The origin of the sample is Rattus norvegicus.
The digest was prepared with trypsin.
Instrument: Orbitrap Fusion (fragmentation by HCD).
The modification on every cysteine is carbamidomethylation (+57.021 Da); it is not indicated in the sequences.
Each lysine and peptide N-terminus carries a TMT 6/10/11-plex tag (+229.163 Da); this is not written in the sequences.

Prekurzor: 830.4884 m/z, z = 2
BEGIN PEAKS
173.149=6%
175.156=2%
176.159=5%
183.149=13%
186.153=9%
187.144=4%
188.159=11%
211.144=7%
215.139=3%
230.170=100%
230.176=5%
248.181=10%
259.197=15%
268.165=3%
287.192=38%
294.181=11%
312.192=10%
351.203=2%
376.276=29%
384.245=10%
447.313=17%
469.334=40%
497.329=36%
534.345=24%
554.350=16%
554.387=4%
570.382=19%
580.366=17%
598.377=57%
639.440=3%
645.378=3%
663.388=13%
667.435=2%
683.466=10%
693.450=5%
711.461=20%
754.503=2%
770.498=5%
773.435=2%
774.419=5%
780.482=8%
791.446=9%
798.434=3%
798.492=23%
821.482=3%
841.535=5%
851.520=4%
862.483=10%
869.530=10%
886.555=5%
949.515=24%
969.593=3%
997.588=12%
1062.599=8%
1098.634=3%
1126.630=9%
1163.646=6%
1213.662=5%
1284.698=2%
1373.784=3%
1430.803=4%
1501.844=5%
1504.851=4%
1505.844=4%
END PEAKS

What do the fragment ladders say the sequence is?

Given a precursor m/z of 830.4884 and a charge of 2+, the neutral mass equals 1658.962 Da.

The y series is read from the C-terminus and starts from water plus a proton (19.018):
y1 376.276: +357.258 = K(+229.16)
y2 447.313: +71.037 = A
y3 534.345: +87.032 = S
y4 663.388: +129.043 = E
y5 791.446: +128.058 = Q
y6 862.483: +71.037 = A
y7 949.515: +87.032 = S
y8 1062.599: +113.084 = L/I
y9 1163.646: +101.047 = T
y11 1373.784: +210.138 = possibly L/I + P
From the last y ion to the intact peptide (MH+): 286.19 = G with the terminal +229.16

Series: b; read from: N-terminus; start: a proton (1.007):
b1 287.192: +286.185 = G with the terminal +229.16
b2 384.245: +97.053 = P
b3 497.329: +113.084 = L/I
b4 598.377: +101.048 = T
b5 711.461: +113.084 = L/I
b6 798.492: +87.031 = S
b7 869.530: +71.038 = A
b8 997.588: +128.058 = Q
b9 1126.630: +129.042 = E
b10 1213.662: +87.032 = S
b11 1284.698: +71.036 = A
How far from the last b ion to MH+ minus water? 357.26 = K(+229.16)

Calculated mass 1658.961 Da; matched peptide GPLTISAQESAK. The mass differences alone cannot distinguish L from I.

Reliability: 99%
Peak assignments:
230.170: tag ion
598.377: b4
469.334: a3
287.192: b1
497.329: b3
376.276: y1
534.345: y3
949.515: y7
798.492: b6
711.461: b5
570.382: a4
447.313: y2
580.366: b4-H2O
259.197: a1
183.149: int PL-CO
663.388: y4
997.588: b8
294.181: int PLT-H2O
683.466: a5
312.192: int PLT
384.245: b2
869.530: b7
862.483: y6
791.446: y5
1126.630: b9
780.482: b6-H2O
1062.599: y8
211.144: int PL
1163.646: y9
693.450: b5-H2O
770.498: a6
841.535: a7
774.419: y5-NH3
1213.662: b10
851.520: b7-H2O
187.144: int LT-CO
969.593: a8
1373.784: y11
645.378: y4-H2O
1098.634: a9
215.139: int LT
821.482: parent-H2O++
1284.698: b11
773.435: y5-H2O